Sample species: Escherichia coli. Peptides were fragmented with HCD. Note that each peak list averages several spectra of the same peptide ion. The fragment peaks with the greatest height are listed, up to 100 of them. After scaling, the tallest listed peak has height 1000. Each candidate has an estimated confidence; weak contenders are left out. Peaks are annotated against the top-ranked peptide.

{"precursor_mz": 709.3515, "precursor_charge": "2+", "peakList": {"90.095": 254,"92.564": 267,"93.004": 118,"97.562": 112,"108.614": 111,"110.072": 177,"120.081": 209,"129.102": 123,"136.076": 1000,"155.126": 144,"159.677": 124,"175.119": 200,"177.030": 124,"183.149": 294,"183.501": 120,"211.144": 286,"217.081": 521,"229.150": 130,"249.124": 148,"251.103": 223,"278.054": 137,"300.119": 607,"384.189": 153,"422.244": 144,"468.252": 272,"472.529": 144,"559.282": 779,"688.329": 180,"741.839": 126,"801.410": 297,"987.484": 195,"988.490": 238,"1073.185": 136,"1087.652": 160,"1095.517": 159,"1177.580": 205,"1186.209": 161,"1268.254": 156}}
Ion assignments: 175.119 = y1, 217.081 = b2, 300.119 = b3-H2O, 559.282 = y5, 688.329 = y6, 801.410 = y7, 987.484 = y8, 988.490 = y8 isotope
Proposed sequence: SETIWLEPASER
Confidence: near certain
PTMs: none
Calculated monoisotopic mass: 1416.6885 Da
Matched intensity: 34%
Protein: TraT complement resistance protein (traT, P13979)
Protein positions: 41-52
Order taken from the database: S1-E2, T3-I4, P8-E11